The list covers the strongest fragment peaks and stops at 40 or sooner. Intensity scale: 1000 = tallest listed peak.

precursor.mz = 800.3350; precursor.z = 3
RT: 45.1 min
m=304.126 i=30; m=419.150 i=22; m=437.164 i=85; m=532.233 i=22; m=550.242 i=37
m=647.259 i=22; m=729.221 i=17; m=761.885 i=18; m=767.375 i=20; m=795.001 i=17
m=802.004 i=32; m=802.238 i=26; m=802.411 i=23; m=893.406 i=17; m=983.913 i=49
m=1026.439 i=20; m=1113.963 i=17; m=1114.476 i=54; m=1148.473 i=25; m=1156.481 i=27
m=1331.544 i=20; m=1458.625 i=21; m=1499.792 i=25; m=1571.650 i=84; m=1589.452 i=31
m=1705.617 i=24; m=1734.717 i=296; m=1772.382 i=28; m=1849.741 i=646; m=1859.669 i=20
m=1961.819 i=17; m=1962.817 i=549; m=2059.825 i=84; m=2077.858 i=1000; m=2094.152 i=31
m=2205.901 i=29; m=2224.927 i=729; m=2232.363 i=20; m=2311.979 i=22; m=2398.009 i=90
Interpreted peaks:
| m/z | ion |
|---|---|
| 1571.650 | y_11+ |
| 1734.717 | y_12+ +Y |
| 1849.741 | y_13+ +D |
| 1962.817 | y_14+ +L |
| 2077.858 | y_15+ +D |
| 2224.927 | y_16+ +F |
| 2311.979 | y_17+ +S |
| 1156.481 | y_17++ |
| 437.164 | b_4+ |
| 550.242 | b_5+ +L |
| 2059.825 | y_15-H2O+ |
| 304.126 | b_3-H2O+ |
| 419.150 | b_4-H2O+ |
| 532.233 | b_5-H2O+ |
| 647.259 | b_6-H2O+ |
Peptide call: SSFDLDYDFQRDYYDRMY (0.90)
PTMs: none; Chemical formula: C108H143N25O36S; Cleavages seen: 7 of 17; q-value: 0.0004; Protein match: Heterogeneous nuclear ribonucleoproteins C1/C2 (HNRNPC, P07910); Position in protein: 120-137

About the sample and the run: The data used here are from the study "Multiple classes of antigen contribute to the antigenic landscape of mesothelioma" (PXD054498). Organism(s): Homo sapiens. Sample details: material: pleural effusion cells; clinical group: epithelioid malignant pleural mesothelioma; extract: HLA class I peptides (W6/32 immunoprecipitation). Was there a digestion step? No, the peptides were measured without protease treatment. Run on Bruker Daltonics timsTOF series.